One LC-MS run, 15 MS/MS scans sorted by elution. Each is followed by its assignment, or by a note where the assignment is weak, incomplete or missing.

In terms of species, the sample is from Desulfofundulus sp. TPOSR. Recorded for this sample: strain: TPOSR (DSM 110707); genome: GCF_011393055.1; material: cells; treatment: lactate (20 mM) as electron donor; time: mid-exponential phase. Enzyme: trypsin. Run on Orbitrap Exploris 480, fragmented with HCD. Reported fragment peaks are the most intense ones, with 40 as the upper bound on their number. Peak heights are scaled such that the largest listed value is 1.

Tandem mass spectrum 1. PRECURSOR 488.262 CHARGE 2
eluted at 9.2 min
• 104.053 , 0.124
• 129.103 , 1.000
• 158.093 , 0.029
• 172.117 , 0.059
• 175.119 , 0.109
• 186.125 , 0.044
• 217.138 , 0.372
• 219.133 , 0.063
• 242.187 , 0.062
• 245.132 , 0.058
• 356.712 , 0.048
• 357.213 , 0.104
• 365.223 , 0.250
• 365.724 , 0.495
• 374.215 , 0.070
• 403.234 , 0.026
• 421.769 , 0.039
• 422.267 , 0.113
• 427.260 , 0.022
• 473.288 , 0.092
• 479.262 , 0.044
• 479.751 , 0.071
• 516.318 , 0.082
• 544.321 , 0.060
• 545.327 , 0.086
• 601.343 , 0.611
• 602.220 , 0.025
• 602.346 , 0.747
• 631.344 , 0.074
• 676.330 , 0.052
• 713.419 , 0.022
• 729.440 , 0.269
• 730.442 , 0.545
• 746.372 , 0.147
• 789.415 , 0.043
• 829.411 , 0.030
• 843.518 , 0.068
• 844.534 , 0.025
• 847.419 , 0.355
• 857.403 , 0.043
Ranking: none found
Observed mass: 974.509 Da

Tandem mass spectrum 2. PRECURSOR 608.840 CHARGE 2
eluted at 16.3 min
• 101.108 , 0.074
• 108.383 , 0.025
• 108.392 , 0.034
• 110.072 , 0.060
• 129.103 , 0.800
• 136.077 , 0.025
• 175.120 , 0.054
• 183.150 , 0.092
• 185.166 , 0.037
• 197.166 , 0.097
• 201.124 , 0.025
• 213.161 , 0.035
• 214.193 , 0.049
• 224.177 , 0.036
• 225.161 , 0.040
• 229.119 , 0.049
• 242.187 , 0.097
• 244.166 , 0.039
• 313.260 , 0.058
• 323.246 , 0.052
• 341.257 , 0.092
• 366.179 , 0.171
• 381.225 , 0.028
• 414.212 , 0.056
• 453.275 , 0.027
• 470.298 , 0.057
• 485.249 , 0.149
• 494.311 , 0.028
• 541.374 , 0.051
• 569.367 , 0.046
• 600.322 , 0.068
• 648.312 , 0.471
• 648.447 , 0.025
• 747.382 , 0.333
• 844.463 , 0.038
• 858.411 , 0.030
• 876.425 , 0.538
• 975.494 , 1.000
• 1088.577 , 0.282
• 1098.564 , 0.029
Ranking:
* KIVEFS[Dehydrated]NLER, outside chance, 35%
* KIVFES[Dehydrated]NLER, outside chance, 20%
* KIVFESNLE[Dehydrated]R, outside chance, 15%
* something else, outside chance, 30%
Observed mass: 1215.665 Da
Ion assignments, taking the likeliest candidate:
  975.49 y(8)
  876.43 y(7)
  747.38 y(6)
  1088.58 y(9)
  242.19 b(2)
  341.26 b(3)
  101.11 a(1)
  313.26 a(3)
  470.30 b(4)
  175.12 y(1)
  323.25 b(3)-H2O
  214.19 a(2)
  229.12 int(VE)
  225.16 b(2)-NH3
  185.17 int(IV-CO)
  224.18 b(2)-H2O
  213.16 int(IV)
  858.41 y(7)-H2O
  453.28 b(4)-NH3
  201.12 int(VE-CO)

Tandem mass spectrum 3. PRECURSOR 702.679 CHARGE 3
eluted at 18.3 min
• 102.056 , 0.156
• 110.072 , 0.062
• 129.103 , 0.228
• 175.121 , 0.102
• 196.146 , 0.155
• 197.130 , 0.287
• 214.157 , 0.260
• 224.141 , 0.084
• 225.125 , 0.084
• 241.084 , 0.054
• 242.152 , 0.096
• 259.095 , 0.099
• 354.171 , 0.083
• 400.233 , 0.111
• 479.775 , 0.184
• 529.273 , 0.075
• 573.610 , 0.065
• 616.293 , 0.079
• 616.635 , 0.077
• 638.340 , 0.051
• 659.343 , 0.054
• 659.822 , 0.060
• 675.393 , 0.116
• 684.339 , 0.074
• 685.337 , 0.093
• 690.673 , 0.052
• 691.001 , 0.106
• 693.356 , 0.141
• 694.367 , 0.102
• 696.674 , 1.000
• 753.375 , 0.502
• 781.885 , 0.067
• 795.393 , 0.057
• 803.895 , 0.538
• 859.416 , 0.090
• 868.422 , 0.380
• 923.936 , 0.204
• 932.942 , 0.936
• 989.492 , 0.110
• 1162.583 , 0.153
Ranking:
* QIEETTSDFD[Dehydrated]REKLQER, uncertain, 40%
* QIEETTSD[Dehydrated]FDREKLQER, outside chance, 30%
* QIEETT[Dehydrated]SDFDREKLQER, outside chance, 10%
* QIEETTS[Dehydrated]DFDREKLQER, outside chance, 5%
* something else, outside chance, 15%
Too few site-determining ions to place the modification firmly.
Observed mass: 2105.015 Da
Ion assignments, taking the likeliest candidate:
  696.67 prec-H2O(3+)
  932.94 y(15)(2+)
  803.90 y(13)(2+)
  753.38 y(12)(2+)
  868.42 y(14)(2+)
  214.16 a(2)
  923.94 y(15)-H2O(2+)
  479.78 y(7)(2+)
  102.06 imm. E
  989.49 y(16)(2+)
  175.12 y(1)
  259.10 int(EE)
  242.15 b(2)
  859.42 y(14)-H2O(2+)
  225.13 b(2)-NH3
  224.14 b(2)-H2O
  354.17 b(3)-NH3
  795.39 y(13)-NH3(2+)
  241.08 int(EE-H2O)
  659.34 y(10)(2+)

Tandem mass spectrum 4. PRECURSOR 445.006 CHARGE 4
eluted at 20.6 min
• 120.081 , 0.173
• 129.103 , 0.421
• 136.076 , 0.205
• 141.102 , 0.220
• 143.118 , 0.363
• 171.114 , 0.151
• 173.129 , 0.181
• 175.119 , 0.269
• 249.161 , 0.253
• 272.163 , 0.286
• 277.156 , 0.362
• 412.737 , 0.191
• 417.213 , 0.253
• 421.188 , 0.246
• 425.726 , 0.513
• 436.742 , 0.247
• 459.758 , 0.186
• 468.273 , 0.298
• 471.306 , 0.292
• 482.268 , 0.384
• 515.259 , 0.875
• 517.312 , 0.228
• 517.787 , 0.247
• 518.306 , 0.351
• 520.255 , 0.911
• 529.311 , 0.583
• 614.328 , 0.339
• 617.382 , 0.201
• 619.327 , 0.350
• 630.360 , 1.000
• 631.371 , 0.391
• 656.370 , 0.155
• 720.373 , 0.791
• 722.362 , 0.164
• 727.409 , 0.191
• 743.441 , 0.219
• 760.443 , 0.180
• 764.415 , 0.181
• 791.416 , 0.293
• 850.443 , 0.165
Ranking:
* KILHDDQLAITATT[Dehydrated]VR, outside chance, 20%
* KILHDDQLAITAT[Dehydrated]TVR, outside chance, 20%
* something else, uncertain, 60%
Too few site-determining ions to place the modification firmly.
Observed mass: 1775.995 Da
Ion assignments, taking the likeliest candidate:
  630.36 y(6)
  529.31 y(5)
  425.73 b(7)(2+)
  482.27 b(8)(2+)
  175.12 y(1)
  417.21 b(7)-NH3(2+)
  517.79 b(9)(2+)
  743.44 y(7)
  850.44 b(7)

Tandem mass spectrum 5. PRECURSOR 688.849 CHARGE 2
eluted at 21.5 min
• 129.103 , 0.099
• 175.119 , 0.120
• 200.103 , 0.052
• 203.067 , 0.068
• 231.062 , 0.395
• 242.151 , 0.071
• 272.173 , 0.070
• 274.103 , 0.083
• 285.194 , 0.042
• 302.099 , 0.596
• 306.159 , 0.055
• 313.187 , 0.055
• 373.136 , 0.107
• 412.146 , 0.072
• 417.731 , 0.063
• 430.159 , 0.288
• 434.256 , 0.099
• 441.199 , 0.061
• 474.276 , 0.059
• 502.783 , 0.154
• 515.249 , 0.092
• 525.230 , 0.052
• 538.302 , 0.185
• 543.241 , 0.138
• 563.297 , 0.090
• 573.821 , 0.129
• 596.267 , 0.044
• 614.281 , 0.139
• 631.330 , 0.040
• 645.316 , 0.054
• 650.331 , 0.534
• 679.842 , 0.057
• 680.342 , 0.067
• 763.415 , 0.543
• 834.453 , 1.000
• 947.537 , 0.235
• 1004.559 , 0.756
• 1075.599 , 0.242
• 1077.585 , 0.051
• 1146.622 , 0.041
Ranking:
* DDAAGLAISEKMR, secure, 99%
Modified residues: none; Backbone bonds with an ion: 12 of 12; Observed mass: 1375.683 Da; Stretches of unproven order: none
Ion assignments:
  834.45 y(7)
  1004.56 y(9)
  302.10 b(3)
  763.42 y(6)
  650.33 y(5)
  231.06 b(2)
  430.16 b(5)
  1075.60 y(10)
  947.54 y(8)
  538.30 y(10)(2+)
  502.78 y(9)(2+)
  614.28 b(7)
  543.24 b(6)
  573.82 y(11)(2+)
  175.12 y(1)
  373.14 b(4)
  434.26 y(3)
  515.25 a(6)
  563.30 y(4)
  274.10 a(3)
  412.15 b(5)-H2O
  242.15 int(AGL)
  203.07 a(2)
  680.34 prec-H2O(2+) M+1
  417.73 y(7)(2+)
  474.28 y(8)(2+)
  679.84 prec-H2O(2+)
  306.16 y(2)
  313.19 int(AAGL)
  200.10 int(AAG)
  525.23 b(6)-H2O
  596.27 b(7)-H2O
  631.33 y(12)(2+)

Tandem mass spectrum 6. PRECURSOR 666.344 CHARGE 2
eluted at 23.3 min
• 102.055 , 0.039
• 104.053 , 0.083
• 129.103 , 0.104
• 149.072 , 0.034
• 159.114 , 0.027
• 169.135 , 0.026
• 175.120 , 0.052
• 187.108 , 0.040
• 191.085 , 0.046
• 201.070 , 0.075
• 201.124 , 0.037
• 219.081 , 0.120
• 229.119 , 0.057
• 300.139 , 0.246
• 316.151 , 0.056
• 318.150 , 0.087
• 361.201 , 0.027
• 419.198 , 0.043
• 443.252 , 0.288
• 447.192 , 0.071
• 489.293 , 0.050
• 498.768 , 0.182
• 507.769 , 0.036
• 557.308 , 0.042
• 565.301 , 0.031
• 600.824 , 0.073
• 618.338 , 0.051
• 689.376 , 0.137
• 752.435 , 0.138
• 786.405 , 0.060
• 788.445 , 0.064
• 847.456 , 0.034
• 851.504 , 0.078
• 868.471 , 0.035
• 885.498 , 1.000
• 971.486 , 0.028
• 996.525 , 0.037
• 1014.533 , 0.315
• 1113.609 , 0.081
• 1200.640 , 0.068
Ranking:
* MSVEPVAEKWR, secure, 99%
Modified residues: none; Backbone bonds with an ion: 10 of 10; Protein: Transketolase (SAMN02745219_00565, A0A1M6C1U9); Observed mass: 1330.673 Da; Stretches of unproven order: none
Ion assignments:
  885.50 y(7)
  1014.53 y(8)
  443.25 y(7)(2+)
  300.14 b(3)-H2O
  498.77 y(8)-H2O(2+)
  689.38 y(5)
  219.08 b(2)
  318.15 b(3)
  104.05 imm. M
  1113.61 y(9)
  201.07 b(2)-H2O
  600.82 y(10)(2+)
  447.19 b(4)
  1200.64 y(10)
  788.45 y(6)
  229.12 int(VE)
  316.15 int(SVE)
  175.12 y(1)
  618.34 y(4)
  489.29 y(3)
  191.09 a(2)
  419.20 a(4)
  557.31 y(9)(2+)
  187.11 int(SV)
  102.06 imm. E
  996.53 y(8)-H2O
  201.12 int(VE-CO)
  507.77 y(8)(2+)
  868.47 y(7)-NH3
  971.49 b(9)
  361.20 y(2)
  159.11 int(SV-CO)

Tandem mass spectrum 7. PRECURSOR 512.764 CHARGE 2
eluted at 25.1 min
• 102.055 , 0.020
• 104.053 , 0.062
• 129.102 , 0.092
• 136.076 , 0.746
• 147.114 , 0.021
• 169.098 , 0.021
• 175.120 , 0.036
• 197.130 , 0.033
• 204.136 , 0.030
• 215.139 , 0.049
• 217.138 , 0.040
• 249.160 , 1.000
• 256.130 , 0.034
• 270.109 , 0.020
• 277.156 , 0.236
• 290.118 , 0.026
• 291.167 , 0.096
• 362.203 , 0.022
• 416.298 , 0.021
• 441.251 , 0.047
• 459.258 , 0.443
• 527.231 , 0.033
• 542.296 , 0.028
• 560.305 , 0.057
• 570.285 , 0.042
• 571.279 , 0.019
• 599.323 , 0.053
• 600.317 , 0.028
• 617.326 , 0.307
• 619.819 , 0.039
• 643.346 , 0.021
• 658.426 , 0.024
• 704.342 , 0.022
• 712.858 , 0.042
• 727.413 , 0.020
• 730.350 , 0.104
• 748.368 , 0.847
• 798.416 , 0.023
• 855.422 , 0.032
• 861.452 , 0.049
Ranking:
* YIMGTPASGK, secure, 99%
Modified residues: none; Backbone bonds with an ion: 9 of 9; Protein: DRTGG domain-containing protein (SAMN02745219_01242, A0A1M6EMC6); Observed mass: 1023.513 Da; Stretches of unproven order: none
Ion assignments:
  249.16 a(2)
  748.37 y(8)
  136.08 imm. Y
  459.26 y(5)
  617.33 y(7)
  277.16 b(2)
  730.35 y(8)-H2O
  291.17 y(3)
  129.10 y(1)-H2O
  104.05 imm. M
  560.31 y(6)
  599.32 y(7)-H2O
  861.45 y(9)
  441.25 y(5)-H2O
  256.13 int(GTP)
  204.14 y(2)
  542.30 y(6)-H2O
  290.12 int(MGT)
  362.20 y(4)
  147.11 y(1)
  169.10 int(PA)

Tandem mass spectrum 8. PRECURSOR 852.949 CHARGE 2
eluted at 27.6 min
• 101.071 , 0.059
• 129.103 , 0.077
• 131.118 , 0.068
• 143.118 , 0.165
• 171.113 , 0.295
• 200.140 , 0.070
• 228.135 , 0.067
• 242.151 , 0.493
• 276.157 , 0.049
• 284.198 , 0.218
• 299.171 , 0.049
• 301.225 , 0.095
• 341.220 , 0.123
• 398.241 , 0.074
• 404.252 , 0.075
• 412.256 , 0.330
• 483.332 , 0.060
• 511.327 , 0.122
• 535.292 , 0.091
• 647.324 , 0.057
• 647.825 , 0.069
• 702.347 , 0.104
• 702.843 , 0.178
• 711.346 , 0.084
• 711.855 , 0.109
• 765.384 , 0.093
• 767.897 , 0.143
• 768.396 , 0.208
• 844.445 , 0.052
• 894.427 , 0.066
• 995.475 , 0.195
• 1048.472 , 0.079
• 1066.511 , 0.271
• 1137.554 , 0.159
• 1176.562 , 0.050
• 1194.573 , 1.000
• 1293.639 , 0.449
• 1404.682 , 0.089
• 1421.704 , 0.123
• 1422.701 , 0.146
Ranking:
* AVIQVGAATETEMKEK, secure, 99%
Modified residues: none; Backbone bonds with an ion: 12 of 15; Observed mass: 1703.883 Da; Stretches of unproven order: A1-V2, T11-E12, E15-K16
Ion assignments:
  1194.57 y(11)
  242.15 int(IQ)
  1293.64 y(12)
  412.26 b(4)
  171.11 b(2)
  1066.51 y(9)
  284.20 b(3)
  768.40 y(14)(2+) M+1
  995.48 y(8)
  702.84 y(13)-NH3(2+)
  143.12 a(2)
  1137.55 y(10)
  1422.70 y(13) M+1
  767.90 y(14)(2+)
  1421.70 y(13)
  341.22 int(VIQ)
  511.33 b(5)
  702.35 y(13)-H2O(2+)
  765.38 y(6)
  535.29 y(4)
  1404.68 y(13)-NH3
  129.10 y(1)-H2O
  404.25 y(3)
  398.24 int(IQVG)
  200.14 int(QV-CO)
  647.83 y(12)(2+) M+1
  228.14 int(QV)
  894.43 y(7)
  483.33 a(5)
  101.07 imm. Q
  647.32 y(12)(2+)
  1176.56 y(11)-H2O
  276.16 y(2)
  299.17 int(VGAA)

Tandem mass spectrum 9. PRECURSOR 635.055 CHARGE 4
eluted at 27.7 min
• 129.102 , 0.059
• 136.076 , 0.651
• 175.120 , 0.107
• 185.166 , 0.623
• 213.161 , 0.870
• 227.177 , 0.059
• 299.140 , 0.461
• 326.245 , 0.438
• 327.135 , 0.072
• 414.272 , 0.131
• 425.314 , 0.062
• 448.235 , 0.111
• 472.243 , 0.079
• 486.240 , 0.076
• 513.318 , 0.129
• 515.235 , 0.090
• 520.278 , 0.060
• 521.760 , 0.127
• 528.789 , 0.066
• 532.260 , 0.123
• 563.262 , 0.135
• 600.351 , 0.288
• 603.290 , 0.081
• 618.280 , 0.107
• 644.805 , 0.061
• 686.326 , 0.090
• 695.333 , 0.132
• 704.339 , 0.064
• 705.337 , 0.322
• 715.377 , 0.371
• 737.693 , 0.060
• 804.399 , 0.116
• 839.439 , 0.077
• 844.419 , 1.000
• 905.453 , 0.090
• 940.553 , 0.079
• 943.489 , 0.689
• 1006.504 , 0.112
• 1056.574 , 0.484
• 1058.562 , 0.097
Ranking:
* YYPSDNLHIGHAYTTVAADAMAR, probable, 90%
Modified residues: none; Backbone bonds with an ion: 8 of 22; Observed mass: 2536.191 Da; Stretches of unproven order: P3-Y13, A20-A22
Ion assignments:
  136.08 imm. Y
  299.14 a(2)
  705.34 y(7)
  563.26 y(5)
  804.40 y(8)
  1006.50 y(10)
  448.24 y(4)
  175.12 y(1)
  905.45 y(9)
  327.14 b(2)
  737.69 y(21)(3+)

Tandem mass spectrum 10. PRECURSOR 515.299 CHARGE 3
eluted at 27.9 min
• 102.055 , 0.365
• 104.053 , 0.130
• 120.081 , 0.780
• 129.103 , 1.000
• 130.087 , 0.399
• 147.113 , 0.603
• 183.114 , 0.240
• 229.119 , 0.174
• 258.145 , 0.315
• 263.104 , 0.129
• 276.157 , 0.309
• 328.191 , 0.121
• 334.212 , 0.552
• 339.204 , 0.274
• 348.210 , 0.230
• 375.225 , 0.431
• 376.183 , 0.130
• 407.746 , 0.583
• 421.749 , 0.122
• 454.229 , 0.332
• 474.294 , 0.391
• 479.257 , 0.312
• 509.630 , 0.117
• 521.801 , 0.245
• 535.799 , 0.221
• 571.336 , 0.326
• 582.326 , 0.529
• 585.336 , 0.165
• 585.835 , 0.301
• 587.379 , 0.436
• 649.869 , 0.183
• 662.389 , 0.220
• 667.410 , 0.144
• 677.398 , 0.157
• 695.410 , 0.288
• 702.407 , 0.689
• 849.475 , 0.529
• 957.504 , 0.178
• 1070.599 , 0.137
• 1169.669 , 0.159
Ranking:
* EVKD[Dehydrated]KIFDLVVEK, favoured, 80%
* something else, outside chance, 20%
Observed mass: 1542.875 Da
Ion assignments:
  129.10 y(1)-H2O
  120.08 imm. F
  702.41 y(6)
  147.11 y(1)
  582.33 b(5)
  849.48 y(7)
  587.38 y(5)
  375.23 y(3)
  130.09 y(1)-NH3
  474.29 y(4)
  102.06 a(1)
  454.23 b(4)
  258.15 y(2)-H2O
  479.26 b(8)(2+)
  276.16 y(2)
  695.41 b(6)
  339.20 b(3)-H2O
  348.21 b(6)(2+)
  535.80 b(9)(2+)
  649.87 y(11)-NH3(2+)
  957.50 b(8)
  229.12 b(2)
  585.34 b(10)(2+)
  1169.67 b(10)
  677.40 b(6)-H2O
  1070.60 b(9)
  263.10 int(FD)
  328.19 int(DLV)

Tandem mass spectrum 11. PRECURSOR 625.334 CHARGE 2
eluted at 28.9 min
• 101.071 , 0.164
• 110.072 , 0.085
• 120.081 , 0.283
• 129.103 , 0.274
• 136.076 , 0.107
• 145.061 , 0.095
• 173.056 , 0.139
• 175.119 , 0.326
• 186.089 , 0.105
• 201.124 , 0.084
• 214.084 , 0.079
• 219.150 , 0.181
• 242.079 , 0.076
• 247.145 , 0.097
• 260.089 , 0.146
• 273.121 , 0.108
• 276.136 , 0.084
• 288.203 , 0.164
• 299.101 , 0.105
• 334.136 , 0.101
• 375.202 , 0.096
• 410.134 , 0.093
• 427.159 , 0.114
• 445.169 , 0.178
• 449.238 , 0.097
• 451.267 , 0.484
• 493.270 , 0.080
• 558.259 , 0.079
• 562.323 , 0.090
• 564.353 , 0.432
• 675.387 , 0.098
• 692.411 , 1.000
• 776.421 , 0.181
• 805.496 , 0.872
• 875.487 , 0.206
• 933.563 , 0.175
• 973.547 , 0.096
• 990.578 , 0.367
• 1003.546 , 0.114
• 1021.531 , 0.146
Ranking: unassigned
Observed mass: 1248.653 Da

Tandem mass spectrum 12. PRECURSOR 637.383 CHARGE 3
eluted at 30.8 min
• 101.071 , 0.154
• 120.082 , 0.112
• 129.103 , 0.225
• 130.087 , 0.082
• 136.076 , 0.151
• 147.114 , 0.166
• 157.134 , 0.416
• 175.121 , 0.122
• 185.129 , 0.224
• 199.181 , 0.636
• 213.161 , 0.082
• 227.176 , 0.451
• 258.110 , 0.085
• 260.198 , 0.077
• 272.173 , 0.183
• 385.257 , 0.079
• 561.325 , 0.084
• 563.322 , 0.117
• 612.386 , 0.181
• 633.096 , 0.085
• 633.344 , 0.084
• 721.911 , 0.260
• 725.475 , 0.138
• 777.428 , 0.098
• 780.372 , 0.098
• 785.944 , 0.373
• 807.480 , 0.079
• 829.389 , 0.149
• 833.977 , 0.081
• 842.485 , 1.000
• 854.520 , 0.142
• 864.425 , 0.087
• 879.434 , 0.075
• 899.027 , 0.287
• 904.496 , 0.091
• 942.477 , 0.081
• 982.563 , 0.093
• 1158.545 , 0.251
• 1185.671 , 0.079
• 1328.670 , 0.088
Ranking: unidentified
Observed mass: 1909.127 Da

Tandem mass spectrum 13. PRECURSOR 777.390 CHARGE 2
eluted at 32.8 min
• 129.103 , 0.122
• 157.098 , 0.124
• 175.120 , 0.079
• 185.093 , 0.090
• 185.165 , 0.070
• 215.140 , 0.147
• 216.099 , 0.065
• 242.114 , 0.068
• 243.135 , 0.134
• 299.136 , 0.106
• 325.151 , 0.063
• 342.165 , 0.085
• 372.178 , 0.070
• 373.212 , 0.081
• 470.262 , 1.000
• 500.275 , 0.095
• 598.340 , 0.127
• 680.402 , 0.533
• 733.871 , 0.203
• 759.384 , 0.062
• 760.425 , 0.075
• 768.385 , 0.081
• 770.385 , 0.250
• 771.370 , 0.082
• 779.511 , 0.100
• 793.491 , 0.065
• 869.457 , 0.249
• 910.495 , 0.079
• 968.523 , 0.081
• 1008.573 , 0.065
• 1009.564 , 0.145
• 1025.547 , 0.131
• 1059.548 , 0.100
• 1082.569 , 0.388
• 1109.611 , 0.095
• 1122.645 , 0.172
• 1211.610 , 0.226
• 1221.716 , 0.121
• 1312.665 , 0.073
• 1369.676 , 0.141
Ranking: unidentified
Observed mass: 1552.765 Da

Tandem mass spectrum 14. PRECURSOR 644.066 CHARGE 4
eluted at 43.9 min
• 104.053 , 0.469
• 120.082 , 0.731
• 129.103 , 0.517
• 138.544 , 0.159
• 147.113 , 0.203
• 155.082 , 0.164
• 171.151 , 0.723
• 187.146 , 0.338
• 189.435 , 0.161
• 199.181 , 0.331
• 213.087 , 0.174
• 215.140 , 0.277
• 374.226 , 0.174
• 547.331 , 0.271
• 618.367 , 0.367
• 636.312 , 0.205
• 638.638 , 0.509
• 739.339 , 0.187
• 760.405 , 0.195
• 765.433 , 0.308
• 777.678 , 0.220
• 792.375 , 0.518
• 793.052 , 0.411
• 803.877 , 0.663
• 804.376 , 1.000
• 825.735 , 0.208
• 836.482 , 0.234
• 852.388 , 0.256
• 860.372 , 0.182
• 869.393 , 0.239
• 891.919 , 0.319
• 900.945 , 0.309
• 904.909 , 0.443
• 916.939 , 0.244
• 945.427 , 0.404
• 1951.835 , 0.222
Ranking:
* VVTEKQPSEEQLAEMAFAMAVVK + a calcium ion in place of two protons (+37.947 Da) (site open), uncertain, 40%
* something else, uncertain, 60%
Observed mass: 2572.235 Da
Ion assignments:
  804.38 b(14)(2+) M+1
  120.08 imm. F
  171.15 a(2)
  803.88 b(14)(2+)
  792.38 y(21)(3+)
  129.10 y(1)-H2O
  104.05 imm. M
  904.91 b(16)(2+)
  618.37 y(6)
  765.43 y(7)
  547.33 y(5)
  869.39 b(15)(2+)
  836.48 y(8)
  147.11 y(1)
  739.34 b(13)(2+)

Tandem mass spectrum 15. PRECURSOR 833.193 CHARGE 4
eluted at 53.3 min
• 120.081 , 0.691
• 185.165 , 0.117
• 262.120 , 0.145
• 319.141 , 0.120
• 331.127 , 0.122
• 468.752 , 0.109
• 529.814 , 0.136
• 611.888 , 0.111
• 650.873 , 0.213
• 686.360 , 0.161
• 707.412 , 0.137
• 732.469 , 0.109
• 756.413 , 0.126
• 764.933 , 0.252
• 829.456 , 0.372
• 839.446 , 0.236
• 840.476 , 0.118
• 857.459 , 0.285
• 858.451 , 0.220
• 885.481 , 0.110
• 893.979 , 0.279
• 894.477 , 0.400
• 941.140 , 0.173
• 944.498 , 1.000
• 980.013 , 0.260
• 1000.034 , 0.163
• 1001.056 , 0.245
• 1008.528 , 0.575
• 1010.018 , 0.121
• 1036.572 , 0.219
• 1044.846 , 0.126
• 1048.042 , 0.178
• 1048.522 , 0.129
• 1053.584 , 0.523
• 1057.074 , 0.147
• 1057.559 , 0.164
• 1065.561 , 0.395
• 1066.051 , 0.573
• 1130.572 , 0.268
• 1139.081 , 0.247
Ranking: none found
Observed mass: 3328.743 Da